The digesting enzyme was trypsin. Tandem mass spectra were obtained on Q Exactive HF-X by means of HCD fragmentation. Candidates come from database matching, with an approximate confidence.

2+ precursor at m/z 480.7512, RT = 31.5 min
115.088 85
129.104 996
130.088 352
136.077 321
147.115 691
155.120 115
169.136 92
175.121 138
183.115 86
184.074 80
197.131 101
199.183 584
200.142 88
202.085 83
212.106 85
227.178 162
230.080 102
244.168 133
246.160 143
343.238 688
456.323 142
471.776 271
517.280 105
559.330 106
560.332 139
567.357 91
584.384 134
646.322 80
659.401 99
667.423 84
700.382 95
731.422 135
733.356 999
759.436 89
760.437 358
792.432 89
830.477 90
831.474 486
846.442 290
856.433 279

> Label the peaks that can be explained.
129.10 (y1-H2O), 130.09 (y1-NH3), 147.12 (y1), 202.09 (a2), 230.08 (b2), 343.24 (y3), 456.32 (y4), 567.36 (y5-NH3), 584.38 (y5), 667.42 (y6-CH4SO), 731.42 (y6), 846.44 (y7)

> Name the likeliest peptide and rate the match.
- NDM[+15.9949]QLPVK - 99%

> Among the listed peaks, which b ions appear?
b2.

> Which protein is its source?
Signal recognition particle receptor FtsY (ftsY, A0AB35FYC7, Leuconostoc gelidum), residues 352 to 359; number of other genes with the same peptide: 1.

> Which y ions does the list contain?
y1, y3, y4, y5, y6 and y7.

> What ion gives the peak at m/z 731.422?
Assignment for m/z 731.422: y6, i.e. the last 6 residues (MQLPVK), charge 1+.